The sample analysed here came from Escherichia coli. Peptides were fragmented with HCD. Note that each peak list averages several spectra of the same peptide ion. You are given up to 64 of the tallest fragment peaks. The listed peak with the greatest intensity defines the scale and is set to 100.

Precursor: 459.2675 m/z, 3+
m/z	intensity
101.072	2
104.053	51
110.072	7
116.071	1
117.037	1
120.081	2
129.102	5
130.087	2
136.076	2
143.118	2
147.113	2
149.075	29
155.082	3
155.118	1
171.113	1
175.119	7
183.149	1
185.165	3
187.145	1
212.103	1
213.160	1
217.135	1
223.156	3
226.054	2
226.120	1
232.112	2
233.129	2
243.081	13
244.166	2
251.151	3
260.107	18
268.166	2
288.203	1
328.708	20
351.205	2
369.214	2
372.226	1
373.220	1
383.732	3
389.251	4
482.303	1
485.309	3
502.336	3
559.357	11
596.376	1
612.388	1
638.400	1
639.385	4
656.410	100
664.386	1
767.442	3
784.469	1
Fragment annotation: 175.119 y1; 288.203 y2; 389.251 y3; 502.336 y4; 559.357 y5; 656.410 y6; 328.708 y6^2; 784.469 y7; 372.226 y3-17; 485.309 y4-17; 638.400 y6-18; 639.385 y6-17; 767.442 y7-17; 383.732 y7-18^2; 143.118 internal GI-28; 155.082 internal PG; 171.113 internal GI; 226.120 internal QP; 232.112 internal MQ-28; 260.107 internal MQ; 268.166 internal PGI; 369.214 internal PGIT; 482.303 internal PGITL; 101.072 imm(Q); 104.053 imm(M); 120.081 imm(F)
Ranking:
1. FKGKMQPGITLR, high, 99%
Mods: none; Formula: C62H106N18O15S; Theoretical neutral mass: 1374.7806 Da; Share of listed intensity explained: 73%; Species: Escherichia coli; Residues the ladder does not order: F1-M5